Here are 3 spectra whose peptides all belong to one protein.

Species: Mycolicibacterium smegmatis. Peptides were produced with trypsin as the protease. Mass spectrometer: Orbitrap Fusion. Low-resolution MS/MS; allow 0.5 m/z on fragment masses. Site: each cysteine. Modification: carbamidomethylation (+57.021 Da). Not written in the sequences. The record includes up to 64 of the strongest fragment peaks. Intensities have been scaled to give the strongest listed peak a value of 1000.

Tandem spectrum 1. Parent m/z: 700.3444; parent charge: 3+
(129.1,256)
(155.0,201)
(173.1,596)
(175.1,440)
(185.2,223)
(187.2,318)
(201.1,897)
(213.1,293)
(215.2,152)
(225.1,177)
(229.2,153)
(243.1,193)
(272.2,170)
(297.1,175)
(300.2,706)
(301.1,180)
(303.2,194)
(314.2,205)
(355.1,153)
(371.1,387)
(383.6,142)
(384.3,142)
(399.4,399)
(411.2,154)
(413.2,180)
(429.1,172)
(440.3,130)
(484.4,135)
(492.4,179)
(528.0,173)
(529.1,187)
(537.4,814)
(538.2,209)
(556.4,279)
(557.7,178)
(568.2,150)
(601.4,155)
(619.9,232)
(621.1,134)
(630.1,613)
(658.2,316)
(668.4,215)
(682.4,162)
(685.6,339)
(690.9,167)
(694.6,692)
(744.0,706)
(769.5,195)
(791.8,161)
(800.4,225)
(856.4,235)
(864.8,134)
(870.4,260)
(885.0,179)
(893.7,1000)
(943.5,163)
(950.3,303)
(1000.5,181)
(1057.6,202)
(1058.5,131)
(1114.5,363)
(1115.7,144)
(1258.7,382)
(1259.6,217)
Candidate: AEIGELVEGSGGGSSTMPHKR, firm
Assigned peaks: 893.7 -> y18(2+), 201.1 -> b2, 537.4 -> y4, 744.0 -> y15(2+), 630.1 -> y13(2+), 173.1 -> a2, 175.1 -> y1, 371.1 -> b4, 1258.7 -> y13, 1114.5 -> y11, 950.3 -> y19(2+), 856.4 -> y7, 800.4 -> y16(2+), 1259.6 -> y13 iso1, 668.4 -> y5, 538.2 -> y4 iso1, 314.2 -> b3, 1057.6 -> y10, 769.5 -> y6, 303.2 -> y2, 529.1 -> y10(2+), 1000.5 -> y9, 557.7 -> y11(2+), 943.5 -> y8, 601.4 -> y12(2+), 1115.7 -> y11 iso1, 484.4 -> b10-18(2+), 864.8 -> y17(2+), 1058.5 -> y10 iso1, 440.3 -> y3

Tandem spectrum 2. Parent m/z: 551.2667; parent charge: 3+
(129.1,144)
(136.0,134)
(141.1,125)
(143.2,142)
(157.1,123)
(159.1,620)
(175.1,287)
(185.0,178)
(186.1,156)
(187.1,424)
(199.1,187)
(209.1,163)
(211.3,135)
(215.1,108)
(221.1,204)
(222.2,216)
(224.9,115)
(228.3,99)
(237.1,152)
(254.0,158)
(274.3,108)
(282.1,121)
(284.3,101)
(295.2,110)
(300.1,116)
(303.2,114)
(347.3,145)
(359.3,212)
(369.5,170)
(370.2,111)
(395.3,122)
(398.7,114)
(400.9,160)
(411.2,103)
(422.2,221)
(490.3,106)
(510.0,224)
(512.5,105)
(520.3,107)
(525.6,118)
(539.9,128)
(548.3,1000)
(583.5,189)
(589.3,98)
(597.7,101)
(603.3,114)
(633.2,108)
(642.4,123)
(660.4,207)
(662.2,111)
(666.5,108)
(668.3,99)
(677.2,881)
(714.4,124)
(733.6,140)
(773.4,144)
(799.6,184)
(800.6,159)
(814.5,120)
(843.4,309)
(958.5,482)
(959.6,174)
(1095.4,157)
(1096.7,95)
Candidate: DALSAVHDEMATHVR, firm
Assigned peaks: 548.3 -> y9(2+), 677.2 -> y12(2+), 159.1 -> a2, 958.5 -> y8, 187.1 -> b2, 843.4 -> y7, 175.1 -> y1, 422.2 -> y7(2+), 583.5 -> y5, 959.6 -> y8 iso1, 1095.4 -> y9, 733.6 -> y13(2+), 714.4 -> y6, 157.1 -> y1-18, 282.1 -> b3-18 or y7(3+), 300.1 -> b3, 274.3 -> y2, 633.2 -> y11(2+), 411.2 -> y3, 597.7 -> y10(2+)

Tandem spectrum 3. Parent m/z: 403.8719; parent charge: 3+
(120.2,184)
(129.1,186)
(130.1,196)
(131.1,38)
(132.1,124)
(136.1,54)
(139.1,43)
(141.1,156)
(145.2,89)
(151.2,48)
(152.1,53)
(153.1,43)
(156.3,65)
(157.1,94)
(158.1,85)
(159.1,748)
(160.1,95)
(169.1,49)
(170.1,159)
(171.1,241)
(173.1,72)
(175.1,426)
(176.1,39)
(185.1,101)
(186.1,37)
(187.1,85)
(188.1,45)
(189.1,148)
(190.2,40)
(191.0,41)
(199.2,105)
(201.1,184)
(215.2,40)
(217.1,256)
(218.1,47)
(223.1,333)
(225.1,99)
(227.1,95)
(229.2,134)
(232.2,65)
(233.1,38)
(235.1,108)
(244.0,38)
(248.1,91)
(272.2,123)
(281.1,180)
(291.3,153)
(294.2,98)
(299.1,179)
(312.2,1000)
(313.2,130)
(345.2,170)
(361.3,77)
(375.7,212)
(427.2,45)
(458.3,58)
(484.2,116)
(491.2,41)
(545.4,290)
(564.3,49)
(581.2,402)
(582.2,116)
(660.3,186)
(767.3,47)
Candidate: TDLLWPGDHR, firm
Assigned peaks: 312.2 -> y2, 159.1 -> imm W, 175.1 -> y1, 581.2 -> y5, 217.1 -> b2, 291.3 -> y5(2+), 189.1 -> a2, 484.2 -> y4, 582.2 -> y5 iso1, 294.2 -> y2-18 or y7(3+), 157.1 -> y1-18 or y2(2+), 767.3 -> y6, 427.2 -> y3

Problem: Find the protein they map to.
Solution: 3-carboxy-cis,cis-muconate cycloisomerase (MSMEI_2541, I7G8W1).

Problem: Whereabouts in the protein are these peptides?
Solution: TDLLWPGDHR (2-11), DALSAVHDEMATHVR (112-126), AEIGELVEGSGGGSSTMPHKR (255-275).

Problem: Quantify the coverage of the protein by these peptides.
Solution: 46 of 400 residues; coverage 12%.